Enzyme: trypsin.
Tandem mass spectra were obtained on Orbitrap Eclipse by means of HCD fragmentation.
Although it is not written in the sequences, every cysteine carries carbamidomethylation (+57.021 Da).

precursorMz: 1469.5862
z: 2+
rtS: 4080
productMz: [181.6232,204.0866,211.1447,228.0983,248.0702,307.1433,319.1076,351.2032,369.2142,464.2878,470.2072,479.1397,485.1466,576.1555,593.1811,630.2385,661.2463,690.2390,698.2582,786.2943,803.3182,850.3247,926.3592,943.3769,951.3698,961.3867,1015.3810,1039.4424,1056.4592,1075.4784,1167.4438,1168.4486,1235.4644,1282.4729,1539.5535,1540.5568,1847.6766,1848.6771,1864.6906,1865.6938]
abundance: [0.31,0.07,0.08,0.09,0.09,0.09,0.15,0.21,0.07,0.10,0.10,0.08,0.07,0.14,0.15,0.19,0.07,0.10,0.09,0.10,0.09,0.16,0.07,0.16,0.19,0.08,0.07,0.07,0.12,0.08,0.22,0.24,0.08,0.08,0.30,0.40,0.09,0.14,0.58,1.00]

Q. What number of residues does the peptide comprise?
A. A total of 26 residues.

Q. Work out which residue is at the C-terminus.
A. That is lysine (K).

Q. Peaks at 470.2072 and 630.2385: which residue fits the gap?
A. The gap amounts to 160.0313; the matching residue is cysteine (C) with carbamidomethylation at residue mass 160.0306.

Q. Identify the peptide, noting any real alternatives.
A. SCACNPLGTIPGGNPCDSETGYCYCK 0.99

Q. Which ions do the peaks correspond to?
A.
1865.6938: y16+ isotope
1864.6906: y16+
1540.5568: y12+ isotope
1539.5535: y12+
1168.4486: y9+ isotope
1167.4438: y9+
951.3698: y7+
630.2385: y4+
850.3247: y6+
943.3769: b9-H2O+
593.1811: b5+
319.1076: b3+
576.1555: b5-NH3+
1848.6771: y16-NH3+ isotope
1056.4592: b10-H2O+
470.2072: y3+
690.2390: b6+
786.2943: b7-NH3+
307.1433: y2+
1847.6766: y16-NH3+
803.3182: b7+
248.0702: b2+
961.3867: b9+
479.1397: b4+
211.1447: internal PL
1282.4729: y10+
369.2142: internal PLGT

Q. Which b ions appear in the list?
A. b2, b3, b4, b5, b6, b7 and b9.

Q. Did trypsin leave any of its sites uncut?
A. None present.

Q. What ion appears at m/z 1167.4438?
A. m/z 1167.4438 is due to y9+, that is, the last 9 residues (SETGYCYCK), charge 1+.

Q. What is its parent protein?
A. Laminin subunit beta-1 (H671_5g13632, A0A061I094), residues 531 to 556 (not unique: other genes encoding it, 2).